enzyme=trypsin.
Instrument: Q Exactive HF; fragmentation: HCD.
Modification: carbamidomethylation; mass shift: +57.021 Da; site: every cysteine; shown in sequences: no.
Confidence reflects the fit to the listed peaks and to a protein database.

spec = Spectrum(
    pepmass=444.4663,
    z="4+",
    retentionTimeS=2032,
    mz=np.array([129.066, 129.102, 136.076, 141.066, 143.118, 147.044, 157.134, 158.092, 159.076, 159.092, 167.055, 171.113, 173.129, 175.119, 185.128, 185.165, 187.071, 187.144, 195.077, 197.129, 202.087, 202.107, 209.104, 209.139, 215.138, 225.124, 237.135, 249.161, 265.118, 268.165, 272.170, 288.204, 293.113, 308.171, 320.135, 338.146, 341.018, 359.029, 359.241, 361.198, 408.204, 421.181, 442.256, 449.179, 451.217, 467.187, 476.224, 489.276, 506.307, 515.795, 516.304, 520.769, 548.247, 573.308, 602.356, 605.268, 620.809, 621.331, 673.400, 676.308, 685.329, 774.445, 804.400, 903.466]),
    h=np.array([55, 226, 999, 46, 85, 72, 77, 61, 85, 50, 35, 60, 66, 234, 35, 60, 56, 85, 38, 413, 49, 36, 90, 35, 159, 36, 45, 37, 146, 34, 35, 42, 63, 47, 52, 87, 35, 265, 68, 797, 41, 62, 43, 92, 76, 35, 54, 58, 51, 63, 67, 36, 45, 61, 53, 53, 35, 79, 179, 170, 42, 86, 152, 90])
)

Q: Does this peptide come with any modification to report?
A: The answer is no.

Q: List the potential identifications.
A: ELYEEAHVKAEDWR
Match probability: 99%
Other candidates: none close

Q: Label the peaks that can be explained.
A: Y immonium = 136.076; y1-NH3+ = 158.092; W immonium = 159.092; y1+ = 175.119; int. AH = 209.104; int. HV-CO = 209.139; a2+ = 215.138; b2-H2O+ = 225.124; int. HV = 237.135; int. YE-CO = 265.118; int. YE = 293.113; int. AHV = 308.171; int. EAH-H2O = 320.135; int. EAH = 338.146; y2+ = 361.198; int. EEAH = 467.187; y3+ = 476.224; y8++ = 520.769; y4+ = 605.268; y10++ = 620.809; y5+ = 676.308; y11++ = 685.329; y6+ = 804.400; y7+ = 903.466

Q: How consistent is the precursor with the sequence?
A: The calculated m/z equals 444.4653; accordingly, the error equals +2.2 ppm.